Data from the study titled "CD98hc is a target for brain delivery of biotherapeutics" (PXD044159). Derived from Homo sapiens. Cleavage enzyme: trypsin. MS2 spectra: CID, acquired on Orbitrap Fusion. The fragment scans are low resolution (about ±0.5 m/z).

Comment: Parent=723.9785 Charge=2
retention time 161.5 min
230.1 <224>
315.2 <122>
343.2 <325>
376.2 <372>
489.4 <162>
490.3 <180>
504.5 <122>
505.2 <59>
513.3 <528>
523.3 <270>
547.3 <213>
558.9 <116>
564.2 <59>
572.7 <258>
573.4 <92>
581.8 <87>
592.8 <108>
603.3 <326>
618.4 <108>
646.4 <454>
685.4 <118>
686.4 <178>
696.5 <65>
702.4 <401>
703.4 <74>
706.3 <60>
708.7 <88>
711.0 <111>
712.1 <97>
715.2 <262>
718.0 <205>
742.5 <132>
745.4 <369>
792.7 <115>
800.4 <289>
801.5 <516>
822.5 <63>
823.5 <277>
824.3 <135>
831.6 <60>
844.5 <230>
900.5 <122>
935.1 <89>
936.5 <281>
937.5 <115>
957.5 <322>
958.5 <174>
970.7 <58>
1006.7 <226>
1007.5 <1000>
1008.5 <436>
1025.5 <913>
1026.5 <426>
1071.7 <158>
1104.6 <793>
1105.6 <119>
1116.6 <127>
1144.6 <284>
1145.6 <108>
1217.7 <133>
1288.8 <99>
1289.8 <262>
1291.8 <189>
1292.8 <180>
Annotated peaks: 376.2 = y1 | 489.4 = y2 | 702.4 = y4 | 801.5 = y5 | 900.5 = y6 | 1104.6 = y8 | 343.2 = b1 | 547.3 = b3 | 646.4 = b4 | 745.4 = b5 | 1071.7 = b8 | 685.4 = y4-NH3 | 315.2 = a1 | 715.2 = parent-H2O 2+ | 703.4 = y4 isotope | 1105.6 = y8 isotope
Leading candidate: (tmt)-LGFVVGRLK(tmt)
Posterior probability: 0.98
Modified residues: a TMT 6/10/11-plex tag on the N-terminus and a TMT 6/10/11-plex tag on K9 | Chemical formula: C63[13C]8H121N15[15N]2O14 | Precursor error: -4.4 ppm | Protein: 5-taurinomethyluridine-[tRNA] synthase subunit MTO1, mitochondrial (MTO1, Q9Y2Z2) | Position in protein: 228-236 | Organism: Homo sapiens | Residues whose order the peaks leave open: G2-F3, G6-R7